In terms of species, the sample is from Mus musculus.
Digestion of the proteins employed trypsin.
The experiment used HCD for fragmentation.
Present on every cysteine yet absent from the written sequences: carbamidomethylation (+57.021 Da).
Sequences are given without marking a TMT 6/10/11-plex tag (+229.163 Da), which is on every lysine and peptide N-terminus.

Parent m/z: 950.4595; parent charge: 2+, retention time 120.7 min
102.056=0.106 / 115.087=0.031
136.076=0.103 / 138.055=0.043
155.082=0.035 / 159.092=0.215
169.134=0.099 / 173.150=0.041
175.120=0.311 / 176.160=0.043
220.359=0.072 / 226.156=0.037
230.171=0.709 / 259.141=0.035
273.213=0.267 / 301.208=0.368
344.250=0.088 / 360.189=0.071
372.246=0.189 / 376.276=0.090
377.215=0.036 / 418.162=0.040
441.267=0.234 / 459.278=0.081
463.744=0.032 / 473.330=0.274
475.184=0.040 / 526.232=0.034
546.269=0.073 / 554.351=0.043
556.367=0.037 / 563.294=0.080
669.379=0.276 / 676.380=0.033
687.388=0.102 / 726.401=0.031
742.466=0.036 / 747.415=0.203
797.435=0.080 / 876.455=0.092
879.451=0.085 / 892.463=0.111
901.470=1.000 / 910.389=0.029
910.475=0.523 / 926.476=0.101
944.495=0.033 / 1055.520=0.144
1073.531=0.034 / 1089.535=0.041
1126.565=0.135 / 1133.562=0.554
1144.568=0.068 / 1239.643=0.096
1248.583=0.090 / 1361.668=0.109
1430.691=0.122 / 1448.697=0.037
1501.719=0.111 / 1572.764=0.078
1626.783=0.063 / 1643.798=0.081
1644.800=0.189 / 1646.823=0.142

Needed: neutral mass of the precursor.
The calculation (m/z − 1.00728) × 2 returns 1898.904 Da.

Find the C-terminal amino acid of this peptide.
Arginine, R.

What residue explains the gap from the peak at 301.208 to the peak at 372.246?
The separation is 71.038, consistent with alanine (A) at residue mass 71.037.

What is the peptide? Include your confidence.
AAS[Phospho]LDGAEEALWTTR
Probability correct: 99%

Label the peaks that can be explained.
immonium E = 102.056, immonium W = 159.092, y1 = 175.120, cleaved tag = 230.171, y2-NH3 = 259.141, a1 = 273.213, b1 = 301.208, a2 = 344.250, y3-NH3 = 360.189, b2 = 372.246, y3 = 377.215, b3-H3PO4 = 441.267, y4-NH3 = 546.269, b4-H3PO4 = 554.351, y4 = 563.294, b5-H3PO4 = 669.379, y5 = 676.380, b6-H3PO4 = 726.401, y6 = 747.415, b7-H3PO4 = 797.435, y7 = 876.455, prec-H3PO4 2+ = 901.470, b8-H3PO4 = 926.476, b9-H3PO4 = 1055.520, b10-H3PO4 = 1126.565, y10 = 1133.562, b11-H3PO4 = 1239.643, y11 = 1248.583, y12 = 1361.668, y13-H3PO4 = 1430.691, y14-H3PO4 = 1501.719

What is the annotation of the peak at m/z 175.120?
The peak at m/z 175.120 belongs to y1, i.e. the last residue (R), charge 1+.

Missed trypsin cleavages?
No missed cleavages.

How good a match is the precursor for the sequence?
We calculate m/z 950.4562, so the error is +3.5 ppm.

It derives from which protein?
Long-chain-fatty-acid--CoA ligase ACSBG1 (Acsbg1, Q99PU5), residues 68 to 82.